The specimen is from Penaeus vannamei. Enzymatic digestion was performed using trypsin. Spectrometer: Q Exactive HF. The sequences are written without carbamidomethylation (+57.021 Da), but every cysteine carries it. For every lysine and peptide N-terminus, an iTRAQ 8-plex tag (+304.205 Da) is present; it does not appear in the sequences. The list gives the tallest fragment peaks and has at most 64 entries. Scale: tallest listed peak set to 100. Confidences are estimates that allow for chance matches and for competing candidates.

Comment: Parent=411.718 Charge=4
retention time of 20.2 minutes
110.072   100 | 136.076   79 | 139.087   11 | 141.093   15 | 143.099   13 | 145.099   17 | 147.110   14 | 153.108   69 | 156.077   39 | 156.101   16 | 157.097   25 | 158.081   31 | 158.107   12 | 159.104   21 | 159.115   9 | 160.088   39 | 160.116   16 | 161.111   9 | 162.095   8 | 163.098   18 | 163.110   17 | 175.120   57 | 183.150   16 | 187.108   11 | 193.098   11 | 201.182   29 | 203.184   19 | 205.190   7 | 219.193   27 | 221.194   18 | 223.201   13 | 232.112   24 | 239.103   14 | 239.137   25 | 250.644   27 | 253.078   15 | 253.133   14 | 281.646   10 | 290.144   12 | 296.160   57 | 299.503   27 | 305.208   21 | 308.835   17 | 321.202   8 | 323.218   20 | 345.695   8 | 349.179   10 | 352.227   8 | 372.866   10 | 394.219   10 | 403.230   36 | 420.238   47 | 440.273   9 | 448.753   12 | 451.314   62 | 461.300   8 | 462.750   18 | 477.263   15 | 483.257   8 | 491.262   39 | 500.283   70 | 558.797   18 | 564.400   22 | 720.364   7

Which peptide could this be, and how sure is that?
{"DNRPHGYPLDR": "99%"}

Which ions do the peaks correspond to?
immonium H at 110.072 | immonium Y at 136.076 | y1+ at 175.120 | y4++ at 250.644 | y2+ at 290.144 | b5+++ at 308.835 | b3++ at 345.695 | b4++ at 394.219 | y3+ at 403.230 | b1+ at 420.238 | b5++ at 462.750 | y4-NH3+ at 483.257 | b6++ at 491.262 | y4+ at 500.283 | y6+ at 720.364